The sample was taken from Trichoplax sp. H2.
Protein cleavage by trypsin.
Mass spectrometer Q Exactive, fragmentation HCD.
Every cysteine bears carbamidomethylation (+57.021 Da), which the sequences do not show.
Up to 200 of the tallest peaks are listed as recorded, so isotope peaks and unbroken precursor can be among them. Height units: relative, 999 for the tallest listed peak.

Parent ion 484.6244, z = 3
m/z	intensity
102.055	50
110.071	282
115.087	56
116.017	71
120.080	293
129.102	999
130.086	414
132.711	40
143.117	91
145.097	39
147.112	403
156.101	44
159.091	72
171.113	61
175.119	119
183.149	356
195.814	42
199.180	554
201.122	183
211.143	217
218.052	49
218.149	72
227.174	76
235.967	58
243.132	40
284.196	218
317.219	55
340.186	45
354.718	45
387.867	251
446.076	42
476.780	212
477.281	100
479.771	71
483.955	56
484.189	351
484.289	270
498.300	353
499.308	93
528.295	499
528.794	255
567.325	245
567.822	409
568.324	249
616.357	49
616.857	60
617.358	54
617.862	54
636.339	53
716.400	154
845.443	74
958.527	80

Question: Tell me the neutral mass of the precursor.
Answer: Taking the proton mass 1.00728 off the m/z and then multiplying by 3 gives 1450.851 Da.

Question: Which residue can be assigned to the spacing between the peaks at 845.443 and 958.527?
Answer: A gap of 113.084 fits leucine or isoleucine (L/I), residue mass 113.084.

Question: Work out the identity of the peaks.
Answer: y1 +R (175.12) | y7 (716.40) | y8 +E (845.44) | y9 +L (958.53) | y9 2+ (479.77) | y10 2+ +P (528.30) | b2 +LI (227.17) | b3 +G (284.20) | a2 (199.18) | internal-PLE (340.19) | immonium E (102.06) | y10 2+ 13C (528.79)

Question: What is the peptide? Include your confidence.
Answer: LIGLPLEGDAGIKR
Est. probability: 99%

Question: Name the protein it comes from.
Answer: Dystroglycan 1 (TRIADDRAFT_60041, B3S750, Trichoplax adhaerens), residues 629 to 642.

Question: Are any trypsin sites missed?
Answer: 1 altogether: after K13.

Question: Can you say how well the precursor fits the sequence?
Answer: theoretical_mz=484.6242; error=+0.4 ppm.

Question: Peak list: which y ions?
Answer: y1, y7, y8, y9 and y10.